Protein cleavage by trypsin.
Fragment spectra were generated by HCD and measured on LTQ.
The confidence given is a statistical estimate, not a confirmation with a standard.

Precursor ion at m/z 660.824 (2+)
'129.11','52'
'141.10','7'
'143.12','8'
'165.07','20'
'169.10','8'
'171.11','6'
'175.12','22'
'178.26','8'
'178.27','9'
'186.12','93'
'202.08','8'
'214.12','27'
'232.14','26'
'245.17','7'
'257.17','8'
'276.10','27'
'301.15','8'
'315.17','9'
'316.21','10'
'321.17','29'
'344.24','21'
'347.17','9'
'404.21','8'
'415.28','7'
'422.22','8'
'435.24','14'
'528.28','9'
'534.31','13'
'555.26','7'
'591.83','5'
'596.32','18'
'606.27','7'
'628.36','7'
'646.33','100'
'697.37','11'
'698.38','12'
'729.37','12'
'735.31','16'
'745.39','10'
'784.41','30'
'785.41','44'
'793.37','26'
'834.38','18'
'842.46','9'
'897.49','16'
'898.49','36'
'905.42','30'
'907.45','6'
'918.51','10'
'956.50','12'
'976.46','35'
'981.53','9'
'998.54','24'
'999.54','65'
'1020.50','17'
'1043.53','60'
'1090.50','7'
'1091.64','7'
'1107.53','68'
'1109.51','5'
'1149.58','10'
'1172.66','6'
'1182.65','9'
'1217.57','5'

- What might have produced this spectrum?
  NVSNLM[+15.9949]PNPYR
Chance of being right: 99%
Next best: none close

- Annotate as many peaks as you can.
  y1 175.12, a2 186.12, b2 214.12, b3 301.15, int(SNL) 315.17, y3 435.24, b5 528.28, y5 646.33, y6-CH4SO 729.37, y6 793.37, y7-CH4SO 842.46, y8-CH4SO 956.50, y8 1020.50, y9-CH4SO 1043.53, y9-NH3 1090.50, y9 1107.53

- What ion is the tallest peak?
  Peak m/z 646.33 -> y5: the last 5 residues (PNPYR), charge 1+.